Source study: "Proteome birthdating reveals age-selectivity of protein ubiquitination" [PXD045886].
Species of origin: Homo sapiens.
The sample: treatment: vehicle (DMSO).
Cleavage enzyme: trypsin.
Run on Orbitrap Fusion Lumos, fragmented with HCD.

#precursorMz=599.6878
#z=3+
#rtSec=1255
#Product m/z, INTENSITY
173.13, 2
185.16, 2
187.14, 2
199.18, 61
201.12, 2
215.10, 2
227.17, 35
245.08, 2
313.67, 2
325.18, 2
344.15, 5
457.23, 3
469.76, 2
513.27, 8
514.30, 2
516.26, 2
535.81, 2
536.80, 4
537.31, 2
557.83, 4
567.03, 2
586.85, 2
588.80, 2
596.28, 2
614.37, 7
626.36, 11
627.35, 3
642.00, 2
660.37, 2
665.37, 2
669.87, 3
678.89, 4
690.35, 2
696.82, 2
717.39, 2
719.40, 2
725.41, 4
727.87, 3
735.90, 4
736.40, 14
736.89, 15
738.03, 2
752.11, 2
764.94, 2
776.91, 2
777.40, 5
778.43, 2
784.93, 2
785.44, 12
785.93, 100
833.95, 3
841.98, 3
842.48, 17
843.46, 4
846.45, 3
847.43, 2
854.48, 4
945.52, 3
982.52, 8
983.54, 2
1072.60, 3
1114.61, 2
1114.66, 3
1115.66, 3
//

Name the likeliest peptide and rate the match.
IIVDELK(+4.03)QEVISTSSK(+4.03) - very strong, 99%

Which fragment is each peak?
ion	m/z
IS-CO internal	173.13
a2	199.18
IS internal	201.12
VD internal	215.10
b2	227.17
DE internal	245.08
VDE internal	344.15
IVDE internal	457.23
y5	513.27
b9²⁺	536.80
y10²⁺	557.83
y11²⁺	614.37
y6	626.36
b6-H2O	665.37
y12²⁺	678.89
y13²⁺	736.40
y14²⁺	785.93
y15-NH3²⁺	833.95
y15²⁺	842.48
y8	854.48
y9	982.52
b9	1072.60
y10	1114.66
y10+i	1115.66

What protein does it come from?
Small ribosomal subunit protein RACK1 (RACK1, P63244), residues 265 to 280.

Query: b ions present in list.
b2 and b9.

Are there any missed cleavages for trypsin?
No, none.

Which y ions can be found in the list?
y5, y6, y8, y9, y10, y11, y12, y13, y14 and y15.